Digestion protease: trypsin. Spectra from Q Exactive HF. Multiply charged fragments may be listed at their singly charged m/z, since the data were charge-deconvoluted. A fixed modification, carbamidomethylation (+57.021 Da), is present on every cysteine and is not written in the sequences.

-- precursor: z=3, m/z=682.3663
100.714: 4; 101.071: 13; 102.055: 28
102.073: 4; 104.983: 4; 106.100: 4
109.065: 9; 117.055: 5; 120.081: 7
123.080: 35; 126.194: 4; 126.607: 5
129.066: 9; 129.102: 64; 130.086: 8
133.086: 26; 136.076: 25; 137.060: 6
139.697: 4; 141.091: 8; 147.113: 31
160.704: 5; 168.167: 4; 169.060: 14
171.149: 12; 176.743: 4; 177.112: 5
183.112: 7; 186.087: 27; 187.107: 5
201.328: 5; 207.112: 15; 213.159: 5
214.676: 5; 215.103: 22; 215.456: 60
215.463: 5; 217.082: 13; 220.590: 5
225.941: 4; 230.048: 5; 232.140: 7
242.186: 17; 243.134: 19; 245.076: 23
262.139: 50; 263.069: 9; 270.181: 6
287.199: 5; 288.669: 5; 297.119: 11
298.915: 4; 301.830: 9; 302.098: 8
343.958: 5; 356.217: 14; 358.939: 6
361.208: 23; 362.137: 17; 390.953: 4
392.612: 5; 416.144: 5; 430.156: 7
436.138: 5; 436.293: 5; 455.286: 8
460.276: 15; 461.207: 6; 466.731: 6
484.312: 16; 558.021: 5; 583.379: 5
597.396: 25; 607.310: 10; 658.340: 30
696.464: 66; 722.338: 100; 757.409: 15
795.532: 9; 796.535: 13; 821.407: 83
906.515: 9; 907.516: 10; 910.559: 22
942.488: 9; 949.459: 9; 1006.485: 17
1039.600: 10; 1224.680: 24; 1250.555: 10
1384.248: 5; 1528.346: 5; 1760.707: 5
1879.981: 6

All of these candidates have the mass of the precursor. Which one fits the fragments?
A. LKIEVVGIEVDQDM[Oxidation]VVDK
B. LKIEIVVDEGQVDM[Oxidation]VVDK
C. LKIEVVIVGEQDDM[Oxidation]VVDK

B, namely LKIEIVVDEGQVDM[Oxidation]VVDK.

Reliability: confident, 99%
Assigned peaks: y1 (147.11); y2 (262.14); y3 (361.21); y4 (460.28); y5 (607.31); y6 (722.34); y7 (821.41); y8 (949.46); y9 (1006.49); y11 (1250.56); b2 (242.19); b4 (484.31); b5 (597.40); b6 (696.46); b7 (795.53); b8 (910.56); b9 (1039.60); b11 (1224.68); y1-H2O (129.10); y1-NH3 (130.09); y6-CH4SO (658.34); y7-CH4SO (757.41); y9-CH4SO (942.49); internal-GQ (186.09); internal-VD-CO (187.11); internal-IV (213.16); internal-VD (215.10); internal-DE-CO (217.08); internal-IE (243.13); internal-DE (245.08); internal-DM[Oxidation] (263.07); internal-DEG (302.10); internal-IEI (356.22); internal-VDM[Oxidation] (362.14); internal-DEGQ (430.16); internal-IEIV (455.29); internal-VDM[Oxidation]V (461.21); imm(Q) (101.07); imm(E) (102.06)